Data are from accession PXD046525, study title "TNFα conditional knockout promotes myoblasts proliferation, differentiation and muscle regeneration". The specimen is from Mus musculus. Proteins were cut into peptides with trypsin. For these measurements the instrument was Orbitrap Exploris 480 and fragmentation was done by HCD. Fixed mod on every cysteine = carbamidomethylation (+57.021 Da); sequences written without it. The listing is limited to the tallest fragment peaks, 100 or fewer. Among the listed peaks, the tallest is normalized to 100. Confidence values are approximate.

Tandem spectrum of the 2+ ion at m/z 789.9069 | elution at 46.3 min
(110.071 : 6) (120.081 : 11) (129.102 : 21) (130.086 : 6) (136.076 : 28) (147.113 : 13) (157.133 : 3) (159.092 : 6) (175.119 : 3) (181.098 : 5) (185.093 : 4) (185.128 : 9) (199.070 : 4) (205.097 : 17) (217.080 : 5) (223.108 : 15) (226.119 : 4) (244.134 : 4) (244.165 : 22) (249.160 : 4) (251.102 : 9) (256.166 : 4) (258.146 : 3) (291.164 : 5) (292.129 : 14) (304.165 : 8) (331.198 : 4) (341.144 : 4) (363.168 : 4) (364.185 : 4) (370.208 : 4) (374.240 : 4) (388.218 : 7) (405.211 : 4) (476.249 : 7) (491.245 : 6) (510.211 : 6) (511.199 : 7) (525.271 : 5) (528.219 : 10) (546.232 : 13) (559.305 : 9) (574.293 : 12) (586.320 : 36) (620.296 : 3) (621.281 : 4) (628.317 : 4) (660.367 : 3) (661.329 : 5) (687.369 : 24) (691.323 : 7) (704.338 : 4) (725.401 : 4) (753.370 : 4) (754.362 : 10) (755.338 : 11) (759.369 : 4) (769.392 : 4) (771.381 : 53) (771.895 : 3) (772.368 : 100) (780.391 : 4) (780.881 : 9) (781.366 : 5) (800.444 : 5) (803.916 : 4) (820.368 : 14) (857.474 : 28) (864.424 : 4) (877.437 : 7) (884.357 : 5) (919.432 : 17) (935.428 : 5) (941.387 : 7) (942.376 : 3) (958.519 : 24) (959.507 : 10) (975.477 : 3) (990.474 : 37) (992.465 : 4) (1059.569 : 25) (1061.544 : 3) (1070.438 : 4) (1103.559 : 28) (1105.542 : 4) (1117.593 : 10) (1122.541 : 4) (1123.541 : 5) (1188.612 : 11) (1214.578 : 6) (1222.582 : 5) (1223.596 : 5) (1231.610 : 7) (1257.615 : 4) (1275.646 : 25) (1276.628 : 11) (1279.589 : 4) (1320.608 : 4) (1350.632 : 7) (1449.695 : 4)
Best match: IAYQLAVEAESEQK, probability 99%
Molecular formula: C69H111N17O25
Monoisotopic mass: 1577.7937 Da
Explained intensity: 24%
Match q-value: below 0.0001
From protein: Coatomer subunit beta' (Copb2, O55029)
Location: 656-669
Protein's organism: Mus musculus
Peak annotations: 129.102 is y1-H2O; 130.086 is y1-NH3; 136.076 is Y immonium; 147.113 is y1; 157.133 is a2; 185.128 is b2; 258.146 is y2-NH3; 363.168 is internal AYQ; 405.211 is internal YQL; 476.249 is b4; 491.245 is y4; 620.296 is y5; 660.367 is b6; 691.323 is y6; 820.368 is y7; 919.432 is y8; 959.507 is b9; 990.474 is y9; 1103.559 is y10; 1214.578 is y11-NH3; 1231.610 is y11